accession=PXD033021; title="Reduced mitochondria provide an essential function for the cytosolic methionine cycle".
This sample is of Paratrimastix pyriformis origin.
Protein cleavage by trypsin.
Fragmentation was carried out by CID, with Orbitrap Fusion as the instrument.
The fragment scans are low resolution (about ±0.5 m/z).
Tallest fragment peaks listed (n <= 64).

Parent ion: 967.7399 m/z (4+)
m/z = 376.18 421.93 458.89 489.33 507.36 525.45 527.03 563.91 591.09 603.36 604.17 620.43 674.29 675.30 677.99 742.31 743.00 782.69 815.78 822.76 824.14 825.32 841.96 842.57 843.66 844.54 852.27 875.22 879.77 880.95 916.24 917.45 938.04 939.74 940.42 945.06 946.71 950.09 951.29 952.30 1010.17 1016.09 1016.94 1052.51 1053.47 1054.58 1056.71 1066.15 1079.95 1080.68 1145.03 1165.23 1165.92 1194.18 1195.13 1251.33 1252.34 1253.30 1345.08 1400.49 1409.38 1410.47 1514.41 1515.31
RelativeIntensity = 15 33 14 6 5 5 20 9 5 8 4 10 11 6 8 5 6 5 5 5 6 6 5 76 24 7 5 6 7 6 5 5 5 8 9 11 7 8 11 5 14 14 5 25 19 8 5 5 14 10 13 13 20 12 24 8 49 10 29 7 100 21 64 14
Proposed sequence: (+229.16)-HSAMMEPILDEFQEAAEEVDWQPLPAANIK(+229.16)
P(correct): 99%
Monoisotopic mass: 3866.9265 Da
Precursor error: +1.0 ppm
Share of listed intensity explained: 41%
Precursor neutral mass: 3866.930 Da
Residues the ladder does not order: H1-E6, P7-I8, E14-E17, E18-V19, P23-L24, P25-A26
Annotated peaks: {"y1": 376.18, "y2": 489.33, "y3": 603.36, "y4": 674.29, "y6": 842.57, "y6^2": 421.93, "y8": 1052.51, "y8^2": 527.03, "b6": 916.24, "b6^2": 458.89, "b8^2": 563.91, "b9^2": 620.43, "b10^2": 677.99, "b11^2": 742.31, "b12^2": 815.78, "b13^2": 879.77, "b17^2": 1079.95, "b19^2": 1194.18, "b20^2": 1251.33, "b21^2": 1345.08, "y4+i": 675.30, "y6+i": 843.66, "y8+i": 1053.47}